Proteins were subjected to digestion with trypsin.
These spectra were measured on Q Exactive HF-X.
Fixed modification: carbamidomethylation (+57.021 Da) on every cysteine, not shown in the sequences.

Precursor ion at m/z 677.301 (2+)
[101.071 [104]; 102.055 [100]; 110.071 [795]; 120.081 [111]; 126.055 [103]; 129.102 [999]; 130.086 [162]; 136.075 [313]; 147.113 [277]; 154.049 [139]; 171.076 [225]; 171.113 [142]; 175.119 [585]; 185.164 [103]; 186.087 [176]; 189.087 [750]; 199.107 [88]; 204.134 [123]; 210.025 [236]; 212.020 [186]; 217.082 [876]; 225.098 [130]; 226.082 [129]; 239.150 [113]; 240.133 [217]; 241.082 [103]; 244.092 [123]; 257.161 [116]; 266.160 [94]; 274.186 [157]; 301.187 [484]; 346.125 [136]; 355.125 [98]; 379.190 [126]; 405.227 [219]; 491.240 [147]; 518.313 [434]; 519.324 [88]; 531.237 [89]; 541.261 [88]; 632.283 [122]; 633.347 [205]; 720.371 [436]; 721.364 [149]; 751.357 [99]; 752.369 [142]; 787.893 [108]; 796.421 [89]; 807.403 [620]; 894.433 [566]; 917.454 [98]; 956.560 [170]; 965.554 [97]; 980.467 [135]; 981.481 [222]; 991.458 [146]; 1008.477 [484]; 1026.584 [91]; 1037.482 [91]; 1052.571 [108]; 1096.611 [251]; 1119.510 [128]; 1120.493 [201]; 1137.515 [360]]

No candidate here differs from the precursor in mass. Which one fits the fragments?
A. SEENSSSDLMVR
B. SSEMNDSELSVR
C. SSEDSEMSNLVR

A

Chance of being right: 99%
Explained peaks: 217.08 [b2+], 189.09 [a2+], 807.40 [y7+], 175.12 [y1+], 894.43 [y8+], 1008.48 [y9+], 720.37 [y6+], 518.31 [y4+], 1137.52 [y10+], 405.23 [y3+], 1120.49 [y10-NH3+], 274.19 [y2+], 991.46 [y9-NH3+], 346.13 [b3+], 226.08 [int. EN-H2O], 1119.51 [y10-H2O+], 244.09 [int. EN], 257.16 [y2-NH3+], 102.06 [immonium E]